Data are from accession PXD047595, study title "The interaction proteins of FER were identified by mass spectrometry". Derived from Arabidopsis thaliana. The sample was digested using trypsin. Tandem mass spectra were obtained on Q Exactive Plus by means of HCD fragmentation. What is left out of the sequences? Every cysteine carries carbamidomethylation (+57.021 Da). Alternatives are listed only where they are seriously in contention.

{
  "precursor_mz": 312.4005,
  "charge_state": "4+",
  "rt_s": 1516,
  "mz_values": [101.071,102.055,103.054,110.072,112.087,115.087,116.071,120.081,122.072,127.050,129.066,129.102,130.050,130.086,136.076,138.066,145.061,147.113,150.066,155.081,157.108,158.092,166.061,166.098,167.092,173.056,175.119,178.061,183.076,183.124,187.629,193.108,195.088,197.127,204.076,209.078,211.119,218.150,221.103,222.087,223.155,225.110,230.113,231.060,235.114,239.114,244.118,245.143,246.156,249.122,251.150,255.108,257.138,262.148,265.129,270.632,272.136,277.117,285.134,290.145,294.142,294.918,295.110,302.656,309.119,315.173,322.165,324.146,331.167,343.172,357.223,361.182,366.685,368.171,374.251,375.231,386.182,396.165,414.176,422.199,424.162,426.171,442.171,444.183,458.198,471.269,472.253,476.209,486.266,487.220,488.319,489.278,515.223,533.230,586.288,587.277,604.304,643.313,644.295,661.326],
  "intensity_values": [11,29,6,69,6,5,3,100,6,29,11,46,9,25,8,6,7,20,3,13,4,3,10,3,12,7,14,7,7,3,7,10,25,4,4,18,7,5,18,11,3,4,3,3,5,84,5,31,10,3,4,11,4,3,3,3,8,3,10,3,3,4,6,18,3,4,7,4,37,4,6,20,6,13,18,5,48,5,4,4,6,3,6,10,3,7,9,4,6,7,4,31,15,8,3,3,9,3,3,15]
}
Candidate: THFEAGDDRAK
How sure: secure
Modified residues: none
Formula: C52H79N17O19
Theoretical neutral mass: 1245.5738 Da
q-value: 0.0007
Observed mass: 1245.573 Da
Residues the ladder does not order: T1-H2
Fragment ions: 120.081: Imm-F, 239.114: b2, 110.072: Imm-H, 386.182: b3, 129.102: y1-H2O, 331.167: y6²⁺, 245.143: y4²⁺, 489.278: y4, 102.055: Imm-E, 130.086: y1-NH3, 147.113: y1, 221.103: b2-H2O, 302.656: y5²⁺, 374.251: y3, 515.223: b4, 661.326: y6, 368.171: b3-H2O, 101.071: int AG-CO, 129.066: int AG, 285.134: int HF, 444.183: int GDDR, 604.304: y5, 472.253: y4-NH3, 272.136: int DR, 173.056: int GD, 187.629: y3²⁺, 211.119: a2, 322.165: y6-H2O²⁺, 145.061: int GD-CO, 471.269: y4-H2O, 366.685: y7²⁺, 112.087: Imm-R-NH3, 357.223: y3-NH3, 218.150: y2, 396.165: int HFE-H2O, 343.172: int DRA, 414.176: int HFE, 257.138: int HF-CO, 422.199: y8-H2O²⁺, 231.060: int DD, 643.313: y6-H2O, 249.122: int FE-CO, 294.142: y5-NH3²⁺, 458.198: int DDRA, 587.277: y5-NH3, 644.295: y6-NH3, 277.117: int FE